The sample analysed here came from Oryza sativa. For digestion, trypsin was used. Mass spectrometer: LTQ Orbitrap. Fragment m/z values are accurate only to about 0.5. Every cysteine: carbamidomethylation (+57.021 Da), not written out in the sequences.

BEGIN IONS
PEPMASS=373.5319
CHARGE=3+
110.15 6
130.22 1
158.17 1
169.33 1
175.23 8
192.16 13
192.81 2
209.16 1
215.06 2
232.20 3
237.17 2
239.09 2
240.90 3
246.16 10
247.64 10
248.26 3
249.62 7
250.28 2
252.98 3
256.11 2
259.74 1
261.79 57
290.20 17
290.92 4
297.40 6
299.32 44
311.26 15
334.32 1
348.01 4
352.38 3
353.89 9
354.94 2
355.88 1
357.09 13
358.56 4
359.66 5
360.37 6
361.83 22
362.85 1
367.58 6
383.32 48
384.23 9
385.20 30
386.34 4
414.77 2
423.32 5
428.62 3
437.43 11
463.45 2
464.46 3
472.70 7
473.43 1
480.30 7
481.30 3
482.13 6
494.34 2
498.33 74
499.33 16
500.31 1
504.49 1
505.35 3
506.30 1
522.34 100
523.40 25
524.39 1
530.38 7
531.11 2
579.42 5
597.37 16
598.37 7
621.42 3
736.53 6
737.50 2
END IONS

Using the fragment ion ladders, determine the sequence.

The 3+ precursor ion, m/z 373.5319, has neutral mass 1117.574 Da.

y ions: C-terminus first, starting mass water plus a proton (19.018):
y1 175.23: +156.21 = R
y2 246.16: +70.93 = A
y3 383.32: +137.16 = H
y4 498.33: +115.01 = D
y5 597.37: +99.04 = V
Mass difference, last y ion to MH+: 521.21 = a gap (residues unknown)

b series | from N-terminus | start H+ (1.007):
b ion 385.20: +384.19 = a gap (residues unknown)
b ion 522.34: +137.14 = H
b ion 621.42: +99.08 = V
b ion 736.53: +115.11 = D
MH+ less water exceeds the last b ion by 364.04, corresponding to a gap (residues unknown)

That gives {384.19}HVDHAR; these steps do not settle the rest.

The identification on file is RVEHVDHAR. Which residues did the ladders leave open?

Gap 384.19 -> RVE (384.212)
Whole peptide: calculated 1117.574 Da, measured 1117.574.

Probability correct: 99%
Fragment matches: imm(H) = 110.15, y_1 = 175.23, y_3²⁺ = 192.16, y_2 = 246.16, b_4²⁺ = 261.79, y_5-H2O²⁺ = 290.20, y_5²⁺ = 299.32, b_5²⁺ = 311.26, y_3 = 383.32, y_3 13C = 384.23, b_3 = 385.20, b_3 13C = 386.34, b_7²⁺ = 437.43, y_4-H2O = 480.30, y_4 = 498.33, y_4 13C = 499.33, b_4-NH3 = 505.35, b_4-NH3 13C = 506.30, b_4 = 522.34, b_4 13C = 523.40, y_5 = 597.37, y_5 13C = 598.37, b_5 = 621.42, b_6 = 736.53, b_6 13C = 737.50